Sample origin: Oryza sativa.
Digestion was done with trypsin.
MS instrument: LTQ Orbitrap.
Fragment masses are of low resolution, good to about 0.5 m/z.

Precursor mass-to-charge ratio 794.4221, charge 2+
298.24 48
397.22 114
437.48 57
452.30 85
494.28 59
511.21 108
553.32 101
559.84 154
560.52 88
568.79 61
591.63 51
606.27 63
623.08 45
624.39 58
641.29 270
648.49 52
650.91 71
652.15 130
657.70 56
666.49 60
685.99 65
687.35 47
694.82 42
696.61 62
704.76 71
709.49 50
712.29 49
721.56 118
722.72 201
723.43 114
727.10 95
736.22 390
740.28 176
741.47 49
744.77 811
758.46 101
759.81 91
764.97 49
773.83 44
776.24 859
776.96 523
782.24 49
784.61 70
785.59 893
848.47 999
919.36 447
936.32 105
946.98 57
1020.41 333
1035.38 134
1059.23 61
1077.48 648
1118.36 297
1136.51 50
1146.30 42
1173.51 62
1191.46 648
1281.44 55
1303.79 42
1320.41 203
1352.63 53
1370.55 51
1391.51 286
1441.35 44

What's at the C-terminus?
Lysine [K].

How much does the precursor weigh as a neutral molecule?
Neutral mass = 2 × (m/z − 1.00728) = 1586.830 Da.

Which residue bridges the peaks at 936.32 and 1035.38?
The two peaks differ by 99.06; this matches valine (V), residue mass 99.07.

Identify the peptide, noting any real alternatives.
VPAENGTAPVVTYAAK
Confidence: high
Could also be: none close

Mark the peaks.
y_4: 452.30
y_5: 553.32
y_8: 848.47
y_9: 919.36
y_10: 1020.41
y_11: 1077.48
y_12: 1191.46
y_13: 1320.41
y_14: 1391.51
y_15 2+: 744.77
b_4: 397.22
b_5: 511.21
b_8: 740.28
b_10: 936.32
b_11: 1035.38
b_12: 1136.51
b_14: 1370.55
y_12-H2O: 1173.51
b_12-H2O: 1118.36
b_13-H2O: 1281.44
b_14-H2O: 1352.63
a_7: 641.29
a_8: 712.29
y_6 or b_7-NH3: 652.15
precursor-H2O 2+: 785.59
b_8 13C: 741.47

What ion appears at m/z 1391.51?
The annotation at m/z 1391.51 is y_14, which stands for the last 14 residues (AENGTAPVVTYAAK), charge 1+.